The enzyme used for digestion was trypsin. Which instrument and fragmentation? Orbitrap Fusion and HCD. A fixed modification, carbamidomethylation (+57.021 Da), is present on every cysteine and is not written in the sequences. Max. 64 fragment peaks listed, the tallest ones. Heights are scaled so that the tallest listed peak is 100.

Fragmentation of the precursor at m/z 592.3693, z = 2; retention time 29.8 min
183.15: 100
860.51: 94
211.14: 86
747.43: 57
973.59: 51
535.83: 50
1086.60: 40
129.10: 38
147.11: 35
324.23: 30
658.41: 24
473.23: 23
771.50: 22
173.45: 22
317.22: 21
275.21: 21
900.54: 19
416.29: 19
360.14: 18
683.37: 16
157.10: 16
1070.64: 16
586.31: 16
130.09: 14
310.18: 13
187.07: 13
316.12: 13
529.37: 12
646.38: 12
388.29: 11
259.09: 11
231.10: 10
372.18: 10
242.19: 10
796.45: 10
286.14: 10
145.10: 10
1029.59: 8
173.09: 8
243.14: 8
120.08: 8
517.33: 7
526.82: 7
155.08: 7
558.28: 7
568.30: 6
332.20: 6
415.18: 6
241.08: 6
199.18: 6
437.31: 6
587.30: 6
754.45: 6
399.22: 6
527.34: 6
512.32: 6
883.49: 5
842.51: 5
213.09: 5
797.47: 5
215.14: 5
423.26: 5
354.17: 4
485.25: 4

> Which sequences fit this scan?
LPILTEEIKK (confidence 0.99)

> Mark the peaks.
129.10 y1-H2O, 130.09 y1-NH3, 147.11 y1, 183.15 a2, 211.14 b2, 213.09 TE-H2O internal, 215.14 LT internal, 231.10 TE internal, 241.08 EE-H2O internal, 242.19 IK internal, 243.14 EI internal, 259.09 EE internal, 275.21 y2, 324.23 b3, 354.17 EEI-H2O internal, 360.14 TEE internal, 372.18 EEI internal, 388.29 y3, 437.31 b4, 473.23 LTEE internal, 526.82 y9-H2O²⁺, 535.83 y9²⁺, 646.38 y5, 747.43 y6, 796.45 b7, 860.51 y7, 973.59 y8, 1070.64 y9

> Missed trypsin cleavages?
The number of missed sites is 1: after K9.

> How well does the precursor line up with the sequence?
The mass error is +1.4 ppm, as the calculated m/z is 592.3685.

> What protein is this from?
Electron transfer flavoprotein FAD-binding domain protein (etfA, D5RDU7), residues 377 to 386.